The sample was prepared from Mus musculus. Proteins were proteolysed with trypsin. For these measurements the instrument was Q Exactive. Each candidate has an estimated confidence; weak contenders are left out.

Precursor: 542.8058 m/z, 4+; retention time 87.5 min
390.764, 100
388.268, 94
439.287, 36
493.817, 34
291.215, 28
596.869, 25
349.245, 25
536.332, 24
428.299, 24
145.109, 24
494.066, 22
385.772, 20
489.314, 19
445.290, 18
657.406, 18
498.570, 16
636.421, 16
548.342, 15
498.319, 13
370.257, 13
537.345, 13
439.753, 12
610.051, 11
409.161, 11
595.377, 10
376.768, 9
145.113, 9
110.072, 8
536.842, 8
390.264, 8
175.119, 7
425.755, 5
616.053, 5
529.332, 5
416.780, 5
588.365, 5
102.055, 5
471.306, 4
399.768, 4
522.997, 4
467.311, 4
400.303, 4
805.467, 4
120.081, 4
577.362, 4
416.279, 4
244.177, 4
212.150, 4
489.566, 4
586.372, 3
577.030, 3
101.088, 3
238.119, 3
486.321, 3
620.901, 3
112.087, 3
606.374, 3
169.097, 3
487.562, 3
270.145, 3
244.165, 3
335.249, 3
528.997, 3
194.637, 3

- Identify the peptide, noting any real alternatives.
  [iTRAQ4plex]-VAIIRT[Phospho]PPK[iTRAQ4plex]S[Phospho]PATPK[iTRAQ4plex]
Assignment confidence: near certain

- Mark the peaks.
  R-17 immonium 112.09, cleaved tag 145.11, int(PA) 169.10, y2(2+) 194.64, b1 244.18, int(PAT) 270.15, y1 291.22, b5(2+) 349.25, y2-18 370.26, y2 388.27, b6-98(2+) 390.76, a3 400.30, b3 428.30, b7-98(2+) 439.29, b6(2+) 439.75, int(PPK[iTRAQ4plex]) 467.31, y3-18 471.31, y3 489.31, y8-98(2+) 548.34, y9-98(2+) 596.87, y5 657.41

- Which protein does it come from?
  Microtubule-associated protein 2 (Map2, P20357), residues 1645 to 1659.

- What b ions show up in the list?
  b1, b3, b5 and b6.

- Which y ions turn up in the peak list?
  y1, y2, y3 and y5.

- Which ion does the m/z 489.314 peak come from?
  At m/z 489.314 the ion is y3, which denotes the last 3 residues (TPK), charge 1+.